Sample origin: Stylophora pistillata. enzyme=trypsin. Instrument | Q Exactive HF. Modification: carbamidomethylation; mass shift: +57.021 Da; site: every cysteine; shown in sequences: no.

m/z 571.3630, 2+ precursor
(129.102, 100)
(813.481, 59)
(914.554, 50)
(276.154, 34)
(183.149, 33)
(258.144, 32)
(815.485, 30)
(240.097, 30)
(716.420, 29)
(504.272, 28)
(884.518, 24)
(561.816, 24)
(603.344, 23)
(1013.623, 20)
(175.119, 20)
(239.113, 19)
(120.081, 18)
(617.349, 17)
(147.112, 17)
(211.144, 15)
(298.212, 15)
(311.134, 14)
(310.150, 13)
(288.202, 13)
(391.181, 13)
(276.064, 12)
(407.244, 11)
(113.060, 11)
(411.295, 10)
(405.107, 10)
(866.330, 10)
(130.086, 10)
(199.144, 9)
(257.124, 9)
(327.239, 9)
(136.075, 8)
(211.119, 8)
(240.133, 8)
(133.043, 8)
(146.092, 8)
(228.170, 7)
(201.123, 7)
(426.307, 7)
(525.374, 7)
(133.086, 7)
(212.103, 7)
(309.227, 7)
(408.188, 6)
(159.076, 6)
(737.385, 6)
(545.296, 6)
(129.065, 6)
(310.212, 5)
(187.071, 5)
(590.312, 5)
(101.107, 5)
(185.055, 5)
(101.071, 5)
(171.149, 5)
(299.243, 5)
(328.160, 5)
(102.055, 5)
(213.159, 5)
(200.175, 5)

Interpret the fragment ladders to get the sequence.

Charge 2+ and m/z 571.3630 put the neutral mass of the precursor at 1140.711 Da.

y fragments, read from the C-terminus, starting with one water and one proton (19.018):
y1 147.112: +128.094 = K
y2 276.154: +129.042 = E
y3 391.181: +115.027 = D
y5 617.349: +226.168 = perhaps L/I + L/I
y6 716.420: +99.071 = V
y7 815.485: +99.065 = V
y8 914.554: +99.069 = V
y9 1013.623: +99.069 = V
End of the y ladder to MH+: 128.10 = K

b series, reading in from the N-terminus, initial value a proton (1.007):
b2 228.170: +227.163 = maybe K + V; order not shown
b3 327.239: +99.069 = V
b4 426.307: +99.068 = V
b5 525.374: +99.067 = V

These singly charged ions give only part of the sequence: KVVVV[226.168]DEK.

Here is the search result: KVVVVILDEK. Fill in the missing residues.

226.168 Da is IL, whose residues add up to 226.168.
The whole peptide comes to 1140.712 Da, against 1140.711 measured.

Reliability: 99%
Fragment matches:
101.107,a1
102.055,imm E
129.102,y1-H2O
130.086,y1-NH3
147.112,y1
200.175,a2
211.144,b2-NH3
228.170,b2
258.144,y2-H2O
276.154,y2
298.212,int VVV
299.243,a3
309.227,b3-H2O
310.212,b3-NH3
327.239,b3
391.181,y3
411.295,int VVVI
426.307,b4
525.374,b5
617.349,y5
716.420,y6
815.485,y7
914.554,y8
1013.623,y9